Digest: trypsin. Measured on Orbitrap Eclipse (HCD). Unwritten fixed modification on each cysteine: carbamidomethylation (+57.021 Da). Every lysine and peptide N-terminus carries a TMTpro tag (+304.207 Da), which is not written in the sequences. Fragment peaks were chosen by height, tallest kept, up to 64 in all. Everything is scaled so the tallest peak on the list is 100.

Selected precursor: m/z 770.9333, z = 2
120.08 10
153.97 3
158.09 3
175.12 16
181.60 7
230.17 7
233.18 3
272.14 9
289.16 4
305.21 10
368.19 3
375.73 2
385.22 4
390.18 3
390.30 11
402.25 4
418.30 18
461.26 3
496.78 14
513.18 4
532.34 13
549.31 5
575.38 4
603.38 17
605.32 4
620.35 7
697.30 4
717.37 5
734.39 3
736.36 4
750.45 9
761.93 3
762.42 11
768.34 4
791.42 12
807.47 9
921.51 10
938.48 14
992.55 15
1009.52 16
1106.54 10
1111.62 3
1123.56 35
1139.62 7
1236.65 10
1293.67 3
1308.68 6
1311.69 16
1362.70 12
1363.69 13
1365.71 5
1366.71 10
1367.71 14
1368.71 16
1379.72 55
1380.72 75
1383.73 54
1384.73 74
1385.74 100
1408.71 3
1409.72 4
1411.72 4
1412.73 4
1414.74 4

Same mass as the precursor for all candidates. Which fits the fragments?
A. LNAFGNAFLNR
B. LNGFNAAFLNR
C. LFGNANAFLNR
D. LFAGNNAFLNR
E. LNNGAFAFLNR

Candidate A.

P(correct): 0.99
Explained peaks: imm F at 120.08, y1-NH3 at 158.09, y1 at 175.12, y2-NH3 at 272.14, y2 at 289.16, intact tag at 305.21, y3-NH3 at 385.22, int NAFG at 390.18, a1 at 390.30, y3 at 402.25, b1 at 418.30, b2 at 532.34, y4 at 549.31, a3 at 575.38, b3 at 603.38, y5 at 620.35, y6-NH3 at 717.37, y6 at 734.39, b4 at 750.45, precursor-H2O^2 at 761.93, precursor-NH3^2 at 762.42, y7 at 791.42, b5 at 807.47, b6 at 921.51, y8 at 938.48, b7 at 992.55, y9 at 1009.52, y10-NH3 at 1106.54, a8 at 1111.62, y10 at 1123.56, b8 at 1139.62